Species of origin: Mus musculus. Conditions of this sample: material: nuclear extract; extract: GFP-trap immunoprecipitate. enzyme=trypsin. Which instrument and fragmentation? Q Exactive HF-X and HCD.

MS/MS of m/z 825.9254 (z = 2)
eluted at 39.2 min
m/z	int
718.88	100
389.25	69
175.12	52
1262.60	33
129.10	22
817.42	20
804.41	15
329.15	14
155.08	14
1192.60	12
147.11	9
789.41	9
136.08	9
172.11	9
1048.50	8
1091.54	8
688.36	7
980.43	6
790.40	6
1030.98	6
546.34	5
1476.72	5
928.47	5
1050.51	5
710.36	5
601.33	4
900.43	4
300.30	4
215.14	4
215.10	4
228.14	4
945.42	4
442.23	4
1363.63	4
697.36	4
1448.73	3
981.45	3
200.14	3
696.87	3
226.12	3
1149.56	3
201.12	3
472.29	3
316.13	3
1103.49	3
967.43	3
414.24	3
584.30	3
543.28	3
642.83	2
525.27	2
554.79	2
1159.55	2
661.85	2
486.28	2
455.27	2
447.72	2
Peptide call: VDNLTYRTSPDTLR, very high
Chemical formula: C70H115N21O25
Backbone bonds with an ion: 9 of 13
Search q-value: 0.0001
Source protein: Serine/arginine-rich splicing factor 2 (Srsf2, Q62093)
Protein's organism: Mus musculus
Measured neutral mass: 1649.836 Da
Residues whose order the peaks leave open: V1-D2, Y6-R7, P10-D11, T12-L13
Peaks accounted for:
ion	m/z
imm. Y	136.08
y1	175.12
int. NL-CO	200.14
b2	215.10
int. LT	215.14
int. NL	228.14
b3	329.15
y3	389.25
b4	442.23
b5-H2O	525.27
b5	543.28
y9^2	554.79
y5-NH3	584.30
y5	601.33
y11^2	661.85
y6	688.36
y12-NH3^2	710.36
y12^2	718.88
y7	789.41
precursor-NH3^2	817.42
b9	1050.51
y9-NH3	1091.54
y10-NH3	1192.60
b11	1262.60
a13	1448.73
b13	1476.72